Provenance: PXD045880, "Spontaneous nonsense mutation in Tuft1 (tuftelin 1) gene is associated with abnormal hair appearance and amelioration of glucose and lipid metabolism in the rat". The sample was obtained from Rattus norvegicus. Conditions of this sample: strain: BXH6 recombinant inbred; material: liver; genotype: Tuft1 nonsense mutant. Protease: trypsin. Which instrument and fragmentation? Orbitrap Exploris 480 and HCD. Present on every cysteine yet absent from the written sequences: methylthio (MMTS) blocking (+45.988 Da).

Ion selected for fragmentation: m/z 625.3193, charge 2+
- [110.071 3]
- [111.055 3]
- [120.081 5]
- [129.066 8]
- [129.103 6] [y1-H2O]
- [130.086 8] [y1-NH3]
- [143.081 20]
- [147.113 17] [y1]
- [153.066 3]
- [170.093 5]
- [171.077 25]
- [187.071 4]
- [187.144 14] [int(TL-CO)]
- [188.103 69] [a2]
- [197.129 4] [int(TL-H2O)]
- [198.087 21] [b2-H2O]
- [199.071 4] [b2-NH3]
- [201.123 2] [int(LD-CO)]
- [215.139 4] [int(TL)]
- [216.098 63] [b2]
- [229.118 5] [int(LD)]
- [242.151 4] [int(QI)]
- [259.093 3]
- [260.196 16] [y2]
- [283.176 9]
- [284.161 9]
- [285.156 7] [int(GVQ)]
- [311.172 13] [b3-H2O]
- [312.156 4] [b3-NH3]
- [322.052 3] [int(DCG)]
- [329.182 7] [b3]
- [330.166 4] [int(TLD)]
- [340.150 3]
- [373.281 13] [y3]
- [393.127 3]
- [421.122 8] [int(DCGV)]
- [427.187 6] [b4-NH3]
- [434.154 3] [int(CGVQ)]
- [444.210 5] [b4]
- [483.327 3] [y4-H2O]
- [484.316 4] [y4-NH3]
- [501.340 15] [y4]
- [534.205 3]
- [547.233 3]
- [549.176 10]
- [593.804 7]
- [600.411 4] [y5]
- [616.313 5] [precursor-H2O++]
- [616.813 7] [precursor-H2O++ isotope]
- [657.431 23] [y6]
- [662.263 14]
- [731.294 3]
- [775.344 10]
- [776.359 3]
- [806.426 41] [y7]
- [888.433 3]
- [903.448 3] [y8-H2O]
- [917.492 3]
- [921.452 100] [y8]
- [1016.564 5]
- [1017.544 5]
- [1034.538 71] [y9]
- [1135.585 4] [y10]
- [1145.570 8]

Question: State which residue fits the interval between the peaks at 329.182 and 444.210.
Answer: Gap: 115.028 | Match: aspartate (D) | Residue mass: 115.027

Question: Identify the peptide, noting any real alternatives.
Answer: NTLDCGVQILK (confidence 0.99)